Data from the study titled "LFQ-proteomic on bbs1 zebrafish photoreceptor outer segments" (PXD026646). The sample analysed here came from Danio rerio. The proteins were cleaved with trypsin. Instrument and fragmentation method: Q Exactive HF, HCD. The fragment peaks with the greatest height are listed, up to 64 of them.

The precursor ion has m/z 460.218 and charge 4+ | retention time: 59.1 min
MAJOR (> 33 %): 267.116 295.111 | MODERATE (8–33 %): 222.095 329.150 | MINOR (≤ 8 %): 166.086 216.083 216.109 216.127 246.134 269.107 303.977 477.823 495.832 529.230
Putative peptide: MHESLHLFNSICNHR - 50%
Observed mass: 1836.843 Da
Matched peaks: y4 529.230, b2 269.107